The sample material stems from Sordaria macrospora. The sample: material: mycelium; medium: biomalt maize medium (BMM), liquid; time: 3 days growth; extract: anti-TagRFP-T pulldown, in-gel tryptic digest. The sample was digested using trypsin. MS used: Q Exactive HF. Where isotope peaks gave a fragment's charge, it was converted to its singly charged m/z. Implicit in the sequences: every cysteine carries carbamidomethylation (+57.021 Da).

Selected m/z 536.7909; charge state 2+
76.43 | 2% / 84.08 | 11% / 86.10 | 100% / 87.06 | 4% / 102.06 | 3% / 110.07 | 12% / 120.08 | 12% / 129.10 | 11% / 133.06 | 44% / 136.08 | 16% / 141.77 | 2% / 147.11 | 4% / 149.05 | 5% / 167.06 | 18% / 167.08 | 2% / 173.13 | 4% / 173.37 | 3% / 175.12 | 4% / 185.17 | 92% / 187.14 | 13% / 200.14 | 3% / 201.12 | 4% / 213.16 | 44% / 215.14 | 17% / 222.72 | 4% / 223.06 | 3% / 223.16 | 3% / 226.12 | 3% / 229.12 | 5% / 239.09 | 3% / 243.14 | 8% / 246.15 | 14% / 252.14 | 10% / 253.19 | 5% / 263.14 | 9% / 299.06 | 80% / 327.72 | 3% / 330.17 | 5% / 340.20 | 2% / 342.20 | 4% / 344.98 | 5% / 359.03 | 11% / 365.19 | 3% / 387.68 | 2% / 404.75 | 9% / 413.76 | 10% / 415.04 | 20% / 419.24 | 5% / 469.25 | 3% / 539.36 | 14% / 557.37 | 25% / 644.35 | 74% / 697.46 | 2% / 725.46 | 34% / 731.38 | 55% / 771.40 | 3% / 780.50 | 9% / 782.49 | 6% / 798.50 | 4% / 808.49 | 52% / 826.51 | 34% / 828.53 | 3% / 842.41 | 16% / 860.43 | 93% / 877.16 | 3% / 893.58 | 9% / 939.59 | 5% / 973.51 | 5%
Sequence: VLESPQRPF, 99%
Molecular formula: C49H77N13O14
Calculated monoisotopic mass: 1071.5713 Da
Precursor error: -3.8 ppm
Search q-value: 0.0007
Source protein: Phosphoglycerate kinase (SMACR_03048, A0A8S8ZW14)
Precursor neutral mass: 1071.567 Da
Stretches of unproven order: P5-Q6, P8-F9
Fragment annotation:
- Imm-L/I, 86.10
- Imm-E, 102.06
- Imm-F, 120.08
- a2, 185.17
- b2, 213.16
- int LE-CO, 215.14
- int PQ, 226.12
- int LE, 243.14
- y2, 263.14
- int LES, 330.17
- b3, 342.20
- y3, 419.24
- int SPQR, 469.25
- y5, 644.35
- y6, 731.38
- y7-H2O, 842.41
- y7, 860.43
- y8, 973.51